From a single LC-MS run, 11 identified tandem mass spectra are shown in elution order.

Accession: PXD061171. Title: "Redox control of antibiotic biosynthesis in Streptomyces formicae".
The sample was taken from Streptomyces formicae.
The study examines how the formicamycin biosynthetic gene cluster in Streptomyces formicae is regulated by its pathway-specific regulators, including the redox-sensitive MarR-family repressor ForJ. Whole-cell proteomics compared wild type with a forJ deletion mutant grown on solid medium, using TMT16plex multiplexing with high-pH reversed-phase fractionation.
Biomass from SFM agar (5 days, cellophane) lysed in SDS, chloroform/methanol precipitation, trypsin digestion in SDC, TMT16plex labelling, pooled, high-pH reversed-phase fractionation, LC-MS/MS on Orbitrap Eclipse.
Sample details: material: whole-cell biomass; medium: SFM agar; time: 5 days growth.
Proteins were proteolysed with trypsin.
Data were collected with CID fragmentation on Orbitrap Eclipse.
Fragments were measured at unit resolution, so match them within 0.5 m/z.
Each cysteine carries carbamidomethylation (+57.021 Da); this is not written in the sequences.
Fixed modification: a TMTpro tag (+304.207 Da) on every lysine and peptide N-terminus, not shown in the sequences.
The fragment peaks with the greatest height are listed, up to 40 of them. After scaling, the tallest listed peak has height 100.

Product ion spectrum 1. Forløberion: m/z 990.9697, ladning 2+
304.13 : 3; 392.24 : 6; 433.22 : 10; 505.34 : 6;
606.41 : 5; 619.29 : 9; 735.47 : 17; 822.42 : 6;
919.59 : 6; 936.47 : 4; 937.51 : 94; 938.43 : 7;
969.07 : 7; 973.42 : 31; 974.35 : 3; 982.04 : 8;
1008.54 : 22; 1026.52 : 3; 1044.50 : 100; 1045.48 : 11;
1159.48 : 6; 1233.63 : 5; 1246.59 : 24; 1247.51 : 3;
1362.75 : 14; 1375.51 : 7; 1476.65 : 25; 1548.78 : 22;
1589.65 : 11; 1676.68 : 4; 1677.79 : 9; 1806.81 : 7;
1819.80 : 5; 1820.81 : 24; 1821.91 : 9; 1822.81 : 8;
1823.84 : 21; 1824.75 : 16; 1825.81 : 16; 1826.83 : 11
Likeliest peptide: SITESDAPQEADEER
Estimated probability: 0.99
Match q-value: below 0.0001
Neutral mass: 1979.925 Da
Annotation: y2 = 304.13, b1 = 392.24, y3 = 433.22, b2 = 505.34, b3 = 606.41, y5 = 619.29, b4 = 735.47, b5 = 822.42, b6-H2O = 919.59, b6 = 937.51, b6 M+1 = 938.43, y8 = 973.42, y8 M+1 = 974.35, parent-H2O++ = 982.04, b7 = 1008.54, y9-H2O = 1026.52, y9 = 1044.50, y9 M+1 = 1045.48, y10 = 1159.48, b9 = 1233.63, y11 = 1246.59, y11 M+1 = 1247.51, b10 = 1362.75, y12 = 1375.51, y13 = 1476.65, b12 = 1548.78, y14 = 1589.65, b13 = 1677.79, b14 = 1806.81

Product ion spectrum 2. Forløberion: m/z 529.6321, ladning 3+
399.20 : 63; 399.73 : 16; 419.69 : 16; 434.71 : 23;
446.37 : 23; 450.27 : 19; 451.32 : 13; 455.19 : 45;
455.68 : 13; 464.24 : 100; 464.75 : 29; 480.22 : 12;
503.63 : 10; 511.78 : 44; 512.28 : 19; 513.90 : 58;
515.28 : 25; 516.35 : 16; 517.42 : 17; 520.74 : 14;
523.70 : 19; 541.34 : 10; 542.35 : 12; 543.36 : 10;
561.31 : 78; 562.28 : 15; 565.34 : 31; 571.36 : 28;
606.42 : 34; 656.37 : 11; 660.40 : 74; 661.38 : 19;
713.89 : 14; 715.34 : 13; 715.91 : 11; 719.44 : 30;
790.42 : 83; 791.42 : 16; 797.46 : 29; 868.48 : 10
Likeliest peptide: ETALAHVDAVTR
Estimated probability: 0.99
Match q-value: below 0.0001
Neutral mass: 1585.874 Da
Annotation: y7++ = 399.20, y8++ = 434.71, y4 = 446.37, b6++ = 464.24, b7++ = 513.90, parent-H2O+++ = 523.70, y5 = 561.31, y5 M+1 = 562.28, b8++ = 571.36, b3 = 606.42, b10++ = 656.37, y6 = 660.40, y6 M+1 = 661.38, b4 = 719.44, b5 = 790.42, b5 M+1 = 791.42, y7 = 797.46, y8 = 868.48

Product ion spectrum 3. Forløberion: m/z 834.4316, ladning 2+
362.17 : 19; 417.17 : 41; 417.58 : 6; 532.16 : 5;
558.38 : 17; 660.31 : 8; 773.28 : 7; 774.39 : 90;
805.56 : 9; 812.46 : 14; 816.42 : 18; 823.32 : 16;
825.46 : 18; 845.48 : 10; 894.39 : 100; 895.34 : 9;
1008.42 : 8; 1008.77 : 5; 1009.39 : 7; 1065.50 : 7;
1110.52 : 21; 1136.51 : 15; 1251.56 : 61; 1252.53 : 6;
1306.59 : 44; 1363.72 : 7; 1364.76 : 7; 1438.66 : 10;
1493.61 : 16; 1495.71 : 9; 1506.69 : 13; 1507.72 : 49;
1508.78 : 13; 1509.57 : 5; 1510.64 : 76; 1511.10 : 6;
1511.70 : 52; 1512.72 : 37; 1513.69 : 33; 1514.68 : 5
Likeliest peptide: GPVTDAYGADLER
Estimated probability: 0.99
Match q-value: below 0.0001
Neutral mass: 1666.849 Da
Annotation: b1 = 362.17, y3 = 417.17, y4 = 532.16, b3 = 558.38, y6 = 660.31, b5 = 774.39, y7 = 823.32, parent-H2O++ = 825.46, b6 = 845.48, y8 = 894.39, y8 M+1 = 895.34, b7 = 1008.42, b8 = 1065.50, y10 = 1110.52, b9 = 1136.51, b10 = 1251.56, b10 M+1 = 1252.53, y12 = 1306.59, b11 = 1364.76, b12 = 1493.61

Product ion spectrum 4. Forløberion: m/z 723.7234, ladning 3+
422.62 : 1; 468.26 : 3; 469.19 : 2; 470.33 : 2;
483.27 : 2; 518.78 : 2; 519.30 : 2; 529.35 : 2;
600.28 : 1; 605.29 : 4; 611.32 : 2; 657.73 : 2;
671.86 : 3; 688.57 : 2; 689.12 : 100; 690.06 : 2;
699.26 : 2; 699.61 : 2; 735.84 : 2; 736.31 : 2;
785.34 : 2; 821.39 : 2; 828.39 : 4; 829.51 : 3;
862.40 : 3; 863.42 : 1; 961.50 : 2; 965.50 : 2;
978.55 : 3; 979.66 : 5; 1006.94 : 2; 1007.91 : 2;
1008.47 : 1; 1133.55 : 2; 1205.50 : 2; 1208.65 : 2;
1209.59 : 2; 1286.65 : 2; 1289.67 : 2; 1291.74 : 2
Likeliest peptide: GNEVSAVGDAHEVALIQR
Estimated probability: 0.99
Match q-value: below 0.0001
Neutral mass: 2168.148 Da
Annotation: y9++ = 518.78, b3 = 605.29, y7 = 828.39, y7 M+1 = 829.51, b6 = 862.40, b6 M+1 = 863.42, b9 = 1133.55

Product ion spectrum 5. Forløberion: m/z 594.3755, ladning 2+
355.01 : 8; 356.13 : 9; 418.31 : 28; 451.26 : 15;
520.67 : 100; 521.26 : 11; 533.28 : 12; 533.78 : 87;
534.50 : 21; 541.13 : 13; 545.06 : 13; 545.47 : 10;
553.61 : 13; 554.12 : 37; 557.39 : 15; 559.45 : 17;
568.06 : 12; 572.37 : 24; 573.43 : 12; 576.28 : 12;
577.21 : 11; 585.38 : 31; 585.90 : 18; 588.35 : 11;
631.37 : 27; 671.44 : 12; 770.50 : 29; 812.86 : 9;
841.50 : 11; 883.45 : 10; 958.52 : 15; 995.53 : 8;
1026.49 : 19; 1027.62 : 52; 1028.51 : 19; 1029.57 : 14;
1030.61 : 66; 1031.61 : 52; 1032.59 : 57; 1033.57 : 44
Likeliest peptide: IVNPLTAR
Estimated probability: 0.90
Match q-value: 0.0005
Neutral mass: 1186.736 Da
Annotation: b1 = 418.31, y5 = 557.39, parent-H2O++ = 585.38, b3 = 631.37, y6 = 671.44, y7 = 770.50, b5 = 841.50, b7-H2O = 995.53

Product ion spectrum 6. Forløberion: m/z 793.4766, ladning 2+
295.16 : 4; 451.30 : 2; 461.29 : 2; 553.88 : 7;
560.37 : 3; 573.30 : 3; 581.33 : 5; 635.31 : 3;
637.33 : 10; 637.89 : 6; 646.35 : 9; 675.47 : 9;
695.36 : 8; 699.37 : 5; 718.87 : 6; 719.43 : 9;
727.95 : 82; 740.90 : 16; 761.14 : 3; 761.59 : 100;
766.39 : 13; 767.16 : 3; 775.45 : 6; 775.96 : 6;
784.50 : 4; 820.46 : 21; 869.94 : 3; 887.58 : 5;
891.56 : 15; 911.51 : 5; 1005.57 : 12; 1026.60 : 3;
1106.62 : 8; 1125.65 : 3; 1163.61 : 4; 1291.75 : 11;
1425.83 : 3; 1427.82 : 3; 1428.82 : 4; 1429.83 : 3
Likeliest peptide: GVVDLVTM[+15.9949]K
Estimated probability: 0.90
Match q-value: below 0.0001
Neutral mass: 1584.939 Da
Annotation: y1 = 451.30, b2 = 461.29, b3 = 560.37, y2-NH3 = 581.33, b4 = 675.47, y3 = 699.37, parent-H2O++ = 784.50, b6 = 887.58, y5 = 911.51, y6 = 1026.60, y7 = 1125.65

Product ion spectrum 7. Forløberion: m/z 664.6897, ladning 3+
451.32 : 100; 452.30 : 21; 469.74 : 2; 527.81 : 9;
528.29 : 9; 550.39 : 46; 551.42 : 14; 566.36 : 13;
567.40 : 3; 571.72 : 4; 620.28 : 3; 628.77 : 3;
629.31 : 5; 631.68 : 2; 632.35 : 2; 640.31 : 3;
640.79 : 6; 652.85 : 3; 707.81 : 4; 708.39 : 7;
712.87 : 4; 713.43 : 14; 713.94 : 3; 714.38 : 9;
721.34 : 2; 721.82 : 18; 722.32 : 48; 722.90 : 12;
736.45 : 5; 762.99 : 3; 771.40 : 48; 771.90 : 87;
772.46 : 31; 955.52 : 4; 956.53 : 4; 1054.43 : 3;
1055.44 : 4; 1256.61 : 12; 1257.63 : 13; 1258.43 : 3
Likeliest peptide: YSVDGEVSDWVK
Estimated probability: 0.99
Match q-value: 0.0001
Neutral mass: 1991.047 Da
Annotation: y1 = 451.32, y1 M+1 = 452.30, b7++ = 527.81, y2 = 550.39, y2 M+1 = 551.42, b9++ = 628.77, b10-H2O++ = 712.87, b10++ = 722.32, y3 = 736.45, b11++ = 771.40, b6 = 955.52, b7 = 1054.43, b9 = 1256.61

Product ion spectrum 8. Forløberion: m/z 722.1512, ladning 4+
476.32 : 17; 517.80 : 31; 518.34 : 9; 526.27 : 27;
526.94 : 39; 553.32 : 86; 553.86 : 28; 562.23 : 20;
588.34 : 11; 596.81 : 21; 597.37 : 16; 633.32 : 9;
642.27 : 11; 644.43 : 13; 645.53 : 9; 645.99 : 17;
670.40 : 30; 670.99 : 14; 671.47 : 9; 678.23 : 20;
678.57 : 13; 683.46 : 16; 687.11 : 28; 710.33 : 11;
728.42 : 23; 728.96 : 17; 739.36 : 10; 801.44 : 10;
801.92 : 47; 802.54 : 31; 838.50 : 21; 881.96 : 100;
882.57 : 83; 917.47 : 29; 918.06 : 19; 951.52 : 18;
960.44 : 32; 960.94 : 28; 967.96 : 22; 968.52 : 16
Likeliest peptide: TAFDVLTACFPAGTLSGAPKPR
Estimated probability: 0.90
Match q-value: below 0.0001
Neutral mass: 2884.576 Da
Annotation: b7++ = 526.94, y12++ = 728.42, b4 = 739.36, y4 = 801.44, y13++ = 801.92, b5 = 838.50, y14++ = 881.96, y15++ = 917.47, b6 = 951.52, y16++ = 967.96

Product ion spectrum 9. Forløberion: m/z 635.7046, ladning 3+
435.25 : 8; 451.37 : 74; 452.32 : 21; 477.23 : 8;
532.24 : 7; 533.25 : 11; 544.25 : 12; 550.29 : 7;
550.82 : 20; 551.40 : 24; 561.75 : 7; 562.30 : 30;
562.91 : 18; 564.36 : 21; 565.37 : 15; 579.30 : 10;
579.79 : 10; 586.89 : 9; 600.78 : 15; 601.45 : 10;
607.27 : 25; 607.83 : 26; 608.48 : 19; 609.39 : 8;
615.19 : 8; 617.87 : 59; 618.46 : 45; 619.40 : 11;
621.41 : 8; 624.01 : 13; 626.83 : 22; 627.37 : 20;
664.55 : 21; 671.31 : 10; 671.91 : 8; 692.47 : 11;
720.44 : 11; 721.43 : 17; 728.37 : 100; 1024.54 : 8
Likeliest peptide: EAYDVAFLQLK
Estimated probability: 0.99
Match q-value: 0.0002
Neutral mass: 1904.092 Da
Annotation: y1 = 451.37, y1 M+1 = 452.32, b7++ = 550.82, y7++ = 562.30, y2 = 564.36, b8++ = 607.27, b9++ = 671.31, y3 = 692.47, b10++ = 728.37

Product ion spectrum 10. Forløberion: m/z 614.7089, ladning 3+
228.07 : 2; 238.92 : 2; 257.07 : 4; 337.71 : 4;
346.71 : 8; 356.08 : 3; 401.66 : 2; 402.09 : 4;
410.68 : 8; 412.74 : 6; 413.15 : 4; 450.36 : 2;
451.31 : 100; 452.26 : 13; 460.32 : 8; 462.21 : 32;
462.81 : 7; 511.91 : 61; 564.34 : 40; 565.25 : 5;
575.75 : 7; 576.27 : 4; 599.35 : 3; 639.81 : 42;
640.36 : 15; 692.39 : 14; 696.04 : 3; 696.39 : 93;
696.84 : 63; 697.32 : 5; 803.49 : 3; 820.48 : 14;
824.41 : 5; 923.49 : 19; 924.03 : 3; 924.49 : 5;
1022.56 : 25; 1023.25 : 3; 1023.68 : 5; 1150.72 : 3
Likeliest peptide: FFPQVVQQLK
Estimated probability: 0.99
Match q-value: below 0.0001
Neutral mass: 1841.105 Da
Annotation: y3++ = 346.71, y4++ = 410.68, y1 = 451.31, y5++ = 460.32, b5++ = 462.21, b6++ = 511.91, y2 = 564.34, y2 M+1 = 565.25, b7++ = 575.75, b2 = 599.35, b8++ = 639.81, y3 = 692.39, y9++ = 696.04, b9++ = 696.84, y4-NH3 = 803.49, y4 = 820.48, b4 = 824.41, b5 = 923.49, b6 = 1022.56, b7 = 1150.72

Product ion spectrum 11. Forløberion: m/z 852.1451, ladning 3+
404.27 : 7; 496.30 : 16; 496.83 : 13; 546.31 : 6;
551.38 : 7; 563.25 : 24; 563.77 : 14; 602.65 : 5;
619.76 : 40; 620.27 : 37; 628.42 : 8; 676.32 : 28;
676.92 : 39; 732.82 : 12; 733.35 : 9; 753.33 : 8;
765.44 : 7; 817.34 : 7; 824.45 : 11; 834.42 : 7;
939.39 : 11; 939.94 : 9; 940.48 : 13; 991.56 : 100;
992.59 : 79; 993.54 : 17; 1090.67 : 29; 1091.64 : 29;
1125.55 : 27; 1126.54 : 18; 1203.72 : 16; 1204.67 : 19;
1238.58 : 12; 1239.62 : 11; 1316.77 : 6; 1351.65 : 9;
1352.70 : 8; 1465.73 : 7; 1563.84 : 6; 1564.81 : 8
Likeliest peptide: VFSDADGELLIVPEHGGLLLR
Estimated probability: 0.99
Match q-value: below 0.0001
Neutral mass: 2553.413 Da
Annotation: b1 = 404.27, y9++ or y4-H2O = 496.30, y10++ = 546.31, b2 = 551.38, b8++ = 563.25, y11++ = 602.65, b9++ = 619.76, y6 = 628.42, b10++ = 676.32, b11++ = 732.82, b4 = 753.33, y7 = 765.44, b5 = 824.45, b6 = 939.39, y9 = 991.56, y10 = 1090.67, b8 = 1125.55, b8 M+1 = 1126.54, y11 = 1203.72, b9 = 1238.58, b9 M+1 = 1239.62, y12 = 1316.77, b10 = 1351.65, b10 M+1 = 1352.70, b12 = 1563.84